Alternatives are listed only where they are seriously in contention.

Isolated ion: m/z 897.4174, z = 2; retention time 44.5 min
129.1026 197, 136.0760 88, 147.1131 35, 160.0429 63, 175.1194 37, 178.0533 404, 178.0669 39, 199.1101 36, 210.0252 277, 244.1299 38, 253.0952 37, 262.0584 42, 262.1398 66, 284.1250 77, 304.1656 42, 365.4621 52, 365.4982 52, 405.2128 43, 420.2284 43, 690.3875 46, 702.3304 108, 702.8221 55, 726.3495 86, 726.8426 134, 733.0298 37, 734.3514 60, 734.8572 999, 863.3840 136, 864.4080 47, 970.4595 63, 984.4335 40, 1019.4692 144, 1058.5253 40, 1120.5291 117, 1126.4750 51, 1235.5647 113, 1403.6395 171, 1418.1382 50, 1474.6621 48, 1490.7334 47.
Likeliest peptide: VGFSPADTGVEANEC[Carbamidomethyl]IK
Posterior probability: 0.90
Modifications: carbamidomethylation on C15
Theoretical neutral mass: 1792.8302 Da
Precursor mass error: -5.5 ppm
Share of listed intensity explained: 29%
Cleavages seen: 9 of 16
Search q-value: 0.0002
Neutral mass: 1792.820 Da
What each peak is: 129.10 -> a2+, 147.11 -> y1+, 284.13 -> int. PAD, 304.17 -> b3+, 420.23 -> y3+, 702.33 -> y13++, 734.35 -> y6+, 863.38 -> y7+, 1019.47 -> y9+, 1120.53 -> y10+, 1235.56 -> y11+, 1403.64 -> y13+

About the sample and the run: This sample is of Arabidopsis thaliana origin. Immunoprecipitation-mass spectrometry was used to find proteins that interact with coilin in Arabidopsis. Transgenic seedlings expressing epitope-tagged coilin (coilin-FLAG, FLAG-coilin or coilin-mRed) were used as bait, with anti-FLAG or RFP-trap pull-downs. Sample details: strain: Col-0; material: seedlings; time: 2 weeks old. Proteolytic enzyme: trypsin. The peptide ions were fragmented by HCD; the mass spectrometer was Q Exactive.